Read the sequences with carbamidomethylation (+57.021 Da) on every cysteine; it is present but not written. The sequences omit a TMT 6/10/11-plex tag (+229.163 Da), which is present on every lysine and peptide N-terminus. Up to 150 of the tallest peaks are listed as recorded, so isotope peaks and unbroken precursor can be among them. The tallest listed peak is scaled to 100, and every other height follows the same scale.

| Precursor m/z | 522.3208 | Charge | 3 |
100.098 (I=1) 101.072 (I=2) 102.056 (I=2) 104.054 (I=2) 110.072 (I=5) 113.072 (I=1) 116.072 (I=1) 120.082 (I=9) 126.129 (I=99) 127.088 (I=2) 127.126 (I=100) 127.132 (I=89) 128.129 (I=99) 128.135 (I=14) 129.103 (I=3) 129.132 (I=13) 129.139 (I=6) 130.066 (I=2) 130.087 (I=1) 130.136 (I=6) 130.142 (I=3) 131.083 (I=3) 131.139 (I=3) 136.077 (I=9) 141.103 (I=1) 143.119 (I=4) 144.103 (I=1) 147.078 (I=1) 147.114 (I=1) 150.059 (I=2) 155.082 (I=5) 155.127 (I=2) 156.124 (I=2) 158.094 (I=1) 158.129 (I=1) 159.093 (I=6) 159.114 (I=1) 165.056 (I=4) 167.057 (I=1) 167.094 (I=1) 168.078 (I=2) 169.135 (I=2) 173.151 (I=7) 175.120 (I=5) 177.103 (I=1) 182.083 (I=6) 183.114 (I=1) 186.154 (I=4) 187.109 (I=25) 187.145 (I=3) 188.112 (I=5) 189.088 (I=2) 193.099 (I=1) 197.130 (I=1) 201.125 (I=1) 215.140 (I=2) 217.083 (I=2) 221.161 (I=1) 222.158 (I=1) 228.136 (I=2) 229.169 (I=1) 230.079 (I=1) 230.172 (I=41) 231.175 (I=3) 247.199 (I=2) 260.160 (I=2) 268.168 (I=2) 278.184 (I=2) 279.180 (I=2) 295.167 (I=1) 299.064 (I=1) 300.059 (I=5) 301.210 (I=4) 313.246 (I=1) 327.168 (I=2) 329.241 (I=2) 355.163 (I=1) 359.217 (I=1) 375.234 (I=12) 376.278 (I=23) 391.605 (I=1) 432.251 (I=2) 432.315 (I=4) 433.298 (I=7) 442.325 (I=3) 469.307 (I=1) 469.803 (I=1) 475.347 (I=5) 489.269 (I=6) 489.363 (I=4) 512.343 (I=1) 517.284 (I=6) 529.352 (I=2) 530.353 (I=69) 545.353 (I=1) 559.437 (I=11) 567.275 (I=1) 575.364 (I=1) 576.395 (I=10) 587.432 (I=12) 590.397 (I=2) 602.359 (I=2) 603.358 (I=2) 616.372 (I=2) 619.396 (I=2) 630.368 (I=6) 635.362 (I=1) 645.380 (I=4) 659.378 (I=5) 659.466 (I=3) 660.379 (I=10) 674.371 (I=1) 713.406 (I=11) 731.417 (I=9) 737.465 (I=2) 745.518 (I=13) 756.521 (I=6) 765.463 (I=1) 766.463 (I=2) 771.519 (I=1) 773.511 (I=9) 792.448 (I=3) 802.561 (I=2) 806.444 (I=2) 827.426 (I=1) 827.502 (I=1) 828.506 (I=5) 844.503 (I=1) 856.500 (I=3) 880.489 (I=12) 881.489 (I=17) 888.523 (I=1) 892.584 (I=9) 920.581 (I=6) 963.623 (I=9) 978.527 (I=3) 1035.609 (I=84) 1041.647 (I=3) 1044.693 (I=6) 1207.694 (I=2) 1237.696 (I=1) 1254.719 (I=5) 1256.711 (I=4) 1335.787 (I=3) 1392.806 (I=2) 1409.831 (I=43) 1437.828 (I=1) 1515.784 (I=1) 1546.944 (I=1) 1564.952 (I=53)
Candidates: {"KWFDPGK": "very high"}
Modifications: only the fixed ones; Elemental formula: C67[13C]12H120N13[15N]3O16; Calculated monoisotopic mass: 1563.9382 Da; Error: +1.5 ppm; Intensity explained: 65%; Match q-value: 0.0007; Organism: Cupriavidus necator; Neutral mass: 1563.941 Da; Residues the ladder does not order: none
Peak labels:
| m/z | ion |
|---|---|
| 120.082 | immonium F |
| 126.129 | reporter |
| 127.126 | reporter |
| 127.132 | reporter |
| 128.129 | reporter |
| 128.135 | reporter |
| 129.132 | reporter |
| 129.139 | reporter |
| 130.136 | reporter |
| 130.142 | reporter |
| 131.139 | reporter |
| 159.093 | immonium W |
| 230.172 | tag ion |
| 231.175 | tag ion+i |
| 376.278 | y1 |
| 433.298 | y2 |
| 512.343 | y3-18 |
| 530.353 | y3 |
| 559.437 | a1 |
| 587.432 | b1 |
| 645.380 | y4 |
| 745.518 | a2 |
| 773.511 | b2 |
| 792.448 | y5 |
| 892.584 | a3 |
| 920.581 | b3 |
| 978.527 | y6 |
| 1035.609 | b4 |
| 1564.952 | precursor |

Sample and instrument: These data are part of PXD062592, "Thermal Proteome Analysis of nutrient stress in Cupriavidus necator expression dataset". Sample origin: Cupriavidus necator H16. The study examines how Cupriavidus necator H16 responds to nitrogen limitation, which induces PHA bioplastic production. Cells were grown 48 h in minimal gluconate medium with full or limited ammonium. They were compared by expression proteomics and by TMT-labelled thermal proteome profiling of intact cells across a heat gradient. Peptides were generated by digestion with trypsin. MS instrument: Q Exactive. Fragments with a clear isotope pattern were recalculated as singly charged ions.